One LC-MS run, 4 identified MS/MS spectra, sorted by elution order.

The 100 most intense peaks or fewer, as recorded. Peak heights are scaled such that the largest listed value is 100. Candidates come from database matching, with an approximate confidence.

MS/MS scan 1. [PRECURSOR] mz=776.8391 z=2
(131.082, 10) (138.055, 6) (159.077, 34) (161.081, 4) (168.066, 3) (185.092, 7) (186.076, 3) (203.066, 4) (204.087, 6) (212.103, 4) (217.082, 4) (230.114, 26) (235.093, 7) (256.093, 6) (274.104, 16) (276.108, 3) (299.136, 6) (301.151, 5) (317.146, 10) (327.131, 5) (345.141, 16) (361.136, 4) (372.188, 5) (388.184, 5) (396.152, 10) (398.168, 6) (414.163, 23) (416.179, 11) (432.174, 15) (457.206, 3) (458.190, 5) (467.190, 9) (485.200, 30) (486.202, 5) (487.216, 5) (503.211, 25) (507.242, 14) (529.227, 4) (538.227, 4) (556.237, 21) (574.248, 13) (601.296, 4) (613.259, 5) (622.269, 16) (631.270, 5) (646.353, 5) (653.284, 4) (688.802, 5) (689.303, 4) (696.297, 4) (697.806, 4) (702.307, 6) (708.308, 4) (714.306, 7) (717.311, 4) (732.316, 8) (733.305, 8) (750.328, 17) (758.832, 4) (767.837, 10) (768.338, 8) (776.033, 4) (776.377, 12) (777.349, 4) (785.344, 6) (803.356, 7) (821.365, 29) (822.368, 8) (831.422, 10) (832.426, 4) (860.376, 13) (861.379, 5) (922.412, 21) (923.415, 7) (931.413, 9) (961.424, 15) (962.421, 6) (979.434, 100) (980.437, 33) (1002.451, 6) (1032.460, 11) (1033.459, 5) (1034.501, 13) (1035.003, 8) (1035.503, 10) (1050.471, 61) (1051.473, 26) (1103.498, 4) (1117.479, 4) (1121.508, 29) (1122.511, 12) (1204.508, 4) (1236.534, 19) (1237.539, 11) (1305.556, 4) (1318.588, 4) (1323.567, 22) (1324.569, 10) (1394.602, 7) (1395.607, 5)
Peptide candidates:
1) SAASDAAGTAQDKGSDT: 0.99
Protein's organism: Physcomitrium patens
Annotation:
131.082	a2
159.077	b2
203.066	SD internal
212.103	b3-H2O
217.082	y2-H2O
230.114	b3
235.093	y2
256.093	ASD-H2O internal
274.104	ASD internal
299.136	b4-H2O
301.151	TAQ internal
317.146	b4
345.141	AASD internal
361.136	y4-H2O
372.188	QDK internal
388.184	DKGS internal
414.163	b5-H2O
416.179	TAQD internal
432.174	b5
485.200	b6-H2O
486.202	b6-H2O isotope
503.211	b6
507.242	y5
556.237	b7-H2O
574.248	b7
613.259	b8-H2O
622.269	y6
631.270	b8
653.284	y14-H2O 2+
688.802	y15-H2O 2+
689.303	y15-H2O 2+ isotope
697.806	y15 2+
708.308	b16-H2O 2+
714.306	b9-H2O
717.311	b16 2+
732.316	b9
733.305	y7-NH3
750.328	y7
767.837	parent-H2O 2+
768.338	parent-H2O 2+ isotope
785.344	b10-H2O
803.356	b10
821.365	y8
822.368	y8 isotope
922.412	y9
923.415	y9 isotope
931.413	b11
961.424	y10-H2O
962.421	y10-H2O isotope
979.434	y10
980.437	y10 isotope
1032.460	y11-H2O
1033.459	y11-H2O isotope
1050.471	y11
1051.473	y11 isotope
1103.498	y12-H2O
1121.508	y12
1122.511	y12 isotope
1236.534	y13
1237.539	y13 isotope
1305.556	y14-H2O
1318.588	b15
1323.567	y14
1324.569	y14 isotope
1394.602	y15
1395.607	y15 isotope

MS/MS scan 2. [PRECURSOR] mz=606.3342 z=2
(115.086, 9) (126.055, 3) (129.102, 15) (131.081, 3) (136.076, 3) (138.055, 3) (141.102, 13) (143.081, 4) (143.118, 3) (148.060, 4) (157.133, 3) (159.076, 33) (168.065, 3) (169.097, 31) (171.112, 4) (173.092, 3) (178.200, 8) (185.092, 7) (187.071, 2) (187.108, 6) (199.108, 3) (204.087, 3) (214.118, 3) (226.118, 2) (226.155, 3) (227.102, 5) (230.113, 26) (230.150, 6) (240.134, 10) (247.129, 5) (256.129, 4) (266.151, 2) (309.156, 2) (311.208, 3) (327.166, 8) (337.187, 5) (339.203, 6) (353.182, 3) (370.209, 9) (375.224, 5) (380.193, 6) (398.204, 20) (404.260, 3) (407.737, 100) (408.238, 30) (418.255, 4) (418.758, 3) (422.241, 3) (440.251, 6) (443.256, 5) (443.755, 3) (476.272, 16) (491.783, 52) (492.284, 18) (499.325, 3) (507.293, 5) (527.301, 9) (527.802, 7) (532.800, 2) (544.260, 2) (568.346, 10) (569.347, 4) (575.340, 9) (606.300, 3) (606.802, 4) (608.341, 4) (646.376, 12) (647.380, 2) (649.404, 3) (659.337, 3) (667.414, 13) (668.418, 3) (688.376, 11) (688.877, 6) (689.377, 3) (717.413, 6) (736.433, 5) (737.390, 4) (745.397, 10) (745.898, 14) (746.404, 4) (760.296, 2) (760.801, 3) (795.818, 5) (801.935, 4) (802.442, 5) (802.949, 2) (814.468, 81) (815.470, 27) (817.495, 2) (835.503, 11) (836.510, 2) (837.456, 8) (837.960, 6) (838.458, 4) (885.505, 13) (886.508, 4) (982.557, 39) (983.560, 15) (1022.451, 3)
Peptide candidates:
1) TGAPAPAAVTKVE: 0.99
Protein's organism: Physcomitrium patens
Annotation:
115.086	AA-CO internal
131.081	a2
141.102	AP-CO internal
143.081	AA internal
143.118	AV-CO internal
148.060	y1
159.076	b2
169.097	AP internal
171.112	AV internal
226.118	GAP internal
230.113	b3
230.150	TK internal
240.134	APA internal
247.129	y2
266.151	PAP internal
309.156	b4-H2O
327.166	b4
337.187	APAP internal
339.203	PAAV internal
370.209	a5
375.224	y3
380.193	b5-H2O
398.204	b5
407.737	y8 2+
408.238	y8 2+ isotope
440.251	PAAVT internal
443.256	y9 2+
443.755	y9 2+ isotope
476.272	y4
491.783	y10 2+
492.284	y10 2+ isotope
507.293	PAPAAV internal
527.301	y11 2+
527.802	y11 2+ isotope
568.346	PAAVTK internal
569.347	PAAVTK internal isotope
575.340	y5
646.376	y6
647.380	y6 isotope
717.413	y7
814.468	y8
815.470	y8 isotope
885.505	y9
886.508	y9 isotope
982.557	y10
983.560	y10 isotope

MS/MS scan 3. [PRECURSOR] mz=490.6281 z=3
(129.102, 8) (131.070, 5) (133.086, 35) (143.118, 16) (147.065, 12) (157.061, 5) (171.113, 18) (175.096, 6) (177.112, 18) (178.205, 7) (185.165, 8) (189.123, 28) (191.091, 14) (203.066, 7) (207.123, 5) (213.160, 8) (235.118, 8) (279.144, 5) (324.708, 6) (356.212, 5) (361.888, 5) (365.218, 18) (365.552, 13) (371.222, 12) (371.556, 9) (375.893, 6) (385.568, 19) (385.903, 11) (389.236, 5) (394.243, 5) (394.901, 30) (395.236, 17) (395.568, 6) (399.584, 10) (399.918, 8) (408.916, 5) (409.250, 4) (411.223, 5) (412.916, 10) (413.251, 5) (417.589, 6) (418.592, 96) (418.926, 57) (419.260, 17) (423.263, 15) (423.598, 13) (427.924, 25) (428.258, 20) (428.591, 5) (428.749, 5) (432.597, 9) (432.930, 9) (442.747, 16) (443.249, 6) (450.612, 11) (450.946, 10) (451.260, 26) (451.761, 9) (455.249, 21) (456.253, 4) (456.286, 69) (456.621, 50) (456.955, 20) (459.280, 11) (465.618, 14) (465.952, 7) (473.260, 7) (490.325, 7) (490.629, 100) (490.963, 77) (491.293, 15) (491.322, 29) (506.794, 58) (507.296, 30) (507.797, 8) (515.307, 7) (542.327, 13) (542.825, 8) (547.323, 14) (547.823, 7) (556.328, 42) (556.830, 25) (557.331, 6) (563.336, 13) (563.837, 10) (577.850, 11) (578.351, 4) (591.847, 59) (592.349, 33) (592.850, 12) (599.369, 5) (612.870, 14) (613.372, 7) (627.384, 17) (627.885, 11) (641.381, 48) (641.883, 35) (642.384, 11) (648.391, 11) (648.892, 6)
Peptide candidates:
1) RARGAAPGFKVAVLG: 0.99
Protein's organism: Physcomitrium patens
Annotation:
171.113	y2-H2O
189.123	y2
442.747	b9 2+
443.249	b9 2+ isotope
490.629	parent 3+
490.963	parent 3+ isotope
491.293	parent 3+ 2nd isotope
506.794	b10 2+
507.296	b10 2+ isotope
507.797	b10 2+ 2nd isotope
515.307	y11 2+
547.323	b11-H2O 2+
547.823	b11-H2O 2+ isotope
556.328	b11 2+
556.830	b11 2+ isotope
557.331	b11 2+ 2nd isotope
591.847	b12 2+
592.349	b12 2+ isotope
592.850	b12 2+ 2nd isotope
641.381	b13 2+
641.883	b13 2+ isotope
642.384	b13 2+ 2nd isotope

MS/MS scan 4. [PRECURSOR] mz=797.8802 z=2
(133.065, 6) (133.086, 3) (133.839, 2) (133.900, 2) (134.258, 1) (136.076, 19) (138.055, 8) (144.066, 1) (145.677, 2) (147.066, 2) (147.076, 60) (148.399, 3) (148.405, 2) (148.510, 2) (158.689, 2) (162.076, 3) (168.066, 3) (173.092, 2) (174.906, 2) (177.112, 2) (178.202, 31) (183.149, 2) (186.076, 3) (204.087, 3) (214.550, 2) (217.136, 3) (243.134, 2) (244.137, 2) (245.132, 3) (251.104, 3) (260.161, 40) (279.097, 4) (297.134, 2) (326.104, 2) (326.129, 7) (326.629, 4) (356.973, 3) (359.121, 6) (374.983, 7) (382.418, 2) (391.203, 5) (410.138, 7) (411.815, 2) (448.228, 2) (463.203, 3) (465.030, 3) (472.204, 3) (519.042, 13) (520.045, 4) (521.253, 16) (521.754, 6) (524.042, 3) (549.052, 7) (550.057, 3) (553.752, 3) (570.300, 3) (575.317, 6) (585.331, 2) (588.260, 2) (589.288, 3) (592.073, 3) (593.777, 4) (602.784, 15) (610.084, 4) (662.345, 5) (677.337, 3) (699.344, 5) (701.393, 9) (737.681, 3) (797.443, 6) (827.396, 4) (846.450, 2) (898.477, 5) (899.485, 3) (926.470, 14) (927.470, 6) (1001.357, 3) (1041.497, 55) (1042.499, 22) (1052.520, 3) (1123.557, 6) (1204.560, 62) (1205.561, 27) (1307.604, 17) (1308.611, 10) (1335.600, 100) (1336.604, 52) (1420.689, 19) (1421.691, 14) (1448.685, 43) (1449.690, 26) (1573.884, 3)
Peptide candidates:
1) DDQIARQVDYMIQ: 0.99
Annotation:
136.076	Imm-Y
147.076	y1
217.136	MI-CO internal
243.134	y2-NH3
245.132	MI internal
251.104	DY-CO internal
260.161	y2
279.097	DY internal
359.121	b3
391.203	y3
410.138	DYM internal
472.204	b4
521.253	b9 2+
521.754	b9 2+ isotope
593.777	b10-H2O 2+
602.784	b10 2+
699.344	b6
827.396	b7
898.477	a8
899.485	a8 isotope
926.470	b8
927.470	b8 isotope
1041.497	b9
1042.499	b9 isotope
1052.520	y8
1123.557	y9
1204.560	b10
1205.561	b10 isotope
1307.604	a11
1308.611	a11 isotope
1335.600	b11
1336.604	b11 isotope
1420.689	a12
1421.691	a12 isotope
1448.685	b12
1449.690	b12 isotope

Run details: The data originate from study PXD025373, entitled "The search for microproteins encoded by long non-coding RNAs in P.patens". Sample from Physcomitrium patens. Sample conditions: material: gametophore; extract: endogenous peptides. Enzyme: none (no digestion step). Data were collected with HCD fragmentation on Q Exactive HF.